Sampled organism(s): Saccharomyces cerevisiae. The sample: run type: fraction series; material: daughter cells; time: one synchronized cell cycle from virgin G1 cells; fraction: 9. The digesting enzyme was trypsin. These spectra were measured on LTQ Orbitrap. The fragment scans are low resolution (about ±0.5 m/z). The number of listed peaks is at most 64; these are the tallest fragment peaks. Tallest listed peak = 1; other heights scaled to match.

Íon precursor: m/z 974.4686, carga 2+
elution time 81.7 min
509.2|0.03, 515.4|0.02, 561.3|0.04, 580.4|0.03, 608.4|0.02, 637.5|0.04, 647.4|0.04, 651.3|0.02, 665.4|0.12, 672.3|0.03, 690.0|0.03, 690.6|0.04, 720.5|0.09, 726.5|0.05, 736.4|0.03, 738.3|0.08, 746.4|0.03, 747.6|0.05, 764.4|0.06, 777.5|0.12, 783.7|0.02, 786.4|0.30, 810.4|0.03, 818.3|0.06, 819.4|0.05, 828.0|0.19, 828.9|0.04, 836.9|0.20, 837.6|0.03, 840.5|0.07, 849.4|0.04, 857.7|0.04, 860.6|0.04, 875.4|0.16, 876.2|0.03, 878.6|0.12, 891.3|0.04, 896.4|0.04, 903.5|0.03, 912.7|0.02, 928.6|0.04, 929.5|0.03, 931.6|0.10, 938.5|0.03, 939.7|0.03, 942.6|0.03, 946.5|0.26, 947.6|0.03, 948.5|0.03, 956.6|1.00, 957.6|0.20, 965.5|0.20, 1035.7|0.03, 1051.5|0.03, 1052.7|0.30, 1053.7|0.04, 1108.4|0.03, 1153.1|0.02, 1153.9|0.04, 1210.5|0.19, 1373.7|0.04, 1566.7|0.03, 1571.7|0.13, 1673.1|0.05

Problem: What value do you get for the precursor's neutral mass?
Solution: 1946.923 Da, which is the difference m/z − 1.00728 multiplied by 2.

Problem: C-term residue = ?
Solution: It is arginine (R).

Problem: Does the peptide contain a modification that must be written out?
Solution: Yes, it is modified: a heavy SILAC label on R17.

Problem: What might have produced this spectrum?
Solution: FQTPTYGTPDNGNFLNR(+6.02) [99%]

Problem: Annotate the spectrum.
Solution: b6-H2O 720.5; y6 726.5; b6 738.3; b7-H2O or y14-H2O 2+ 777.5; y14 2+ 786.4; y15-H2O 2+ 828.0; y15 2+ 836.9; y7 840.5; b8-H2O 878.6; b8 896.4; y8-NH3 938.5; p-H2O 2+ 965.5; y9 1052.7; y9 isotope 1053.7; b10 1108.4; y11 1210.5; y12 1373.7; y14 1571.7

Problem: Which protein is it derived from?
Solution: Regulatory protein ADR1 (ADR1, P07248), residues 186 to 202.